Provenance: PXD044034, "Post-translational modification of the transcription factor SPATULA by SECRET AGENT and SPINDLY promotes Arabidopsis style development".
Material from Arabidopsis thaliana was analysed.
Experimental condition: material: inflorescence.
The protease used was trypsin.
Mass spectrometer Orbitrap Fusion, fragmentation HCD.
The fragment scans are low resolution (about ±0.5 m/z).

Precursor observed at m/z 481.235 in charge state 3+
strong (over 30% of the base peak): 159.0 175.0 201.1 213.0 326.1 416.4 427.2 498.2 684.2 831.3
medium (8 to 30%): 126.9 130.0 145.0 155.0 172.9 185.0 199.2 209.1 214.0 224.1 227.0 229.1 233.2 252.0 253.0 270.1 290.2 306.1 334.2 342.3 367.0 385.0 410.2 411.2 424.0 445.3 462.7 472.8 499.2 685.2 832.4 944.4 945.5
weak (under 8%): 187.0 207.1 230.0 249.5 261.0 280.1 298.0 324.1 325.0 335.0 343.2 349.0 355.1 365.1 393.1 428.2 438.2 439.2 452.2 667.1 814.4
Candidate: DGPDIIFWAHDR (99%)
Elemental formula: C66H92N18O19; Explained intensity: 56%; Bonds covered: 8 of 11; Protein: Maltose/maltodextrin-binding periplasmic protein (malE, P0AEX9); Measured neutral mass: 1440.683 Da; Specificity: one end was not made by the enzyme; Residues the ladder does not order: D1-G2, W8-A9
Fragment annotation: 175.0 = y1 | 290.2 = y2 | 427.2 = y3 | 684.2 = y5 | 831.3 = y6 | 416.4 = y6^2+ | 424.0 = y10^3+ | 172.9 = b2 | 270.1 = b3 | 385.0 = b4 | 306.1 = b6^2+ | 410.2 = y3-17 | 814.4 = y6-17 | 155.0 = b2-18 | 252.0 = b3-18 | 367.0 = b4-18 | 145.0 = a2 | 472.8 = y7^2+ or b8^2+ | 498.2 = y4 or b5 | 944.4 = y7 or b8 | 159.0 = W immonium | 428.2 = y3 isotope | 685.2 = y5 isotope | 832.4 = y6 isotope